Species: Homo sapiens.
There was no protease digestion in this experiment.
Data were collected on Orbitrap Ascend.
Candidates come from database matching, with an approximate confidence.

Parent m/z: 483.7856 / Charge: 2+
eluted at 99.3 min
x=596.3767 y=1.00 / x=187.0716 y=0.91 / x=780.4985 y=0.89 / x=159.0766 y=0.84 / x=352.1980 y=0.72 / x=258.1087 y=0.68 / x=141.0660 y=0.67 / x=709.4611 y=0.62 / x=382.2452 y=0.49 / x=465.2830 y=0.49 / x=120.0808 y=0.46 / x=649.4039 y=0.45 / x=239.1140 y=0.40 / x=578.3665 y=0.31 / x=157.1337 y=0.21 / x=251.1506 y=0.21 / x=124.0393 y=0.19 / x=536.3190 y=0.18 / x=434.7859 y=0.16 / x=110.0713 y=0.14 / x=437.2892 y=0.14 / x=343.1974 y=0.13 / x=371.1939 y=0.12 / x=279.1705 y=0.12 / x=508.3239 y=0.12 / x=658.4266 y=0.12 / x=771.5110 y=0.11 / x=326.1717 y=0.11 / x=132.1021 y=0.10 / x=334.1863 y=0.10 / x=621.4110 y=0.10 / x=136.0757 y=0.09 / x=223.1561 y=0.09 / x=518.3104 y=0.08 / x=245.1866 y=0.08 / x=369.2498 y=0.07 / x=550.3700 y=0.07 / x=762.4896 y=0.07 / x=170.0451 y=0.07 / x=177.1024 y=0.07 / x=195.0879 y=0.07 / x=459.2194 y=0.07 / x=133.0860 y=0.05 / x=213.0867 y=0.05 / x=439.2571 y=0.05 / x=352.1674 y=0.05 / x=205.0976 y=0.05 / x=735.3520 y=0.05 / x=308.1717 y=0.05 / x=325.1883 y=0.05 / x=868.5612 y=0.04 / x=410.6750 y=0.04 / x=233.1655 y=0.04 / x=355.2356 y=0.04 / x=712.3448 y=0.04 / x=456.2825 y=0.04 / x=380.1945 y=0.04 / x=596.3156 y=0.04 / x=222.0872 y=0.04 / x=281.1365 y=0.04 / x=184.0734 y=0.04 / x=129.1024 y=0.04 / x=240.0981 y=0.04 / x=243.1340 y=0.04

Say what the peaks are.
132.10 -> y1, 245.19 -> y2, 382.25 -> y3, 596.38 -> y5, 709.46 -> y6, 355.24 -> y6 2+, 780.50 -> y7, 187.07 -> b2, 258.11 -> b3, 371.19 -> b4, 465.28 -> y4-H2O, 578.37 -> y5-H2O, 762.49 -> y7-H2O, 240.10 -> b3-H2O, 159.08 -> a2, 343.20 -> a4, 223.16 -> int(HL-CO), 239.11 -> int(TH), 251.15 -> int(HL), 334.19 -> int(LTH-H2O), 352.20 -> int(LTH), 110.07 -> immonium H

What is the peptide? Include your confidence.
GEALLTHLL
Probability: 0.99
Other candidates: nothing close

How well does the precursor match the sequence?
That is an error of +2.1 ppm, since the calculated m/z is 483.7846.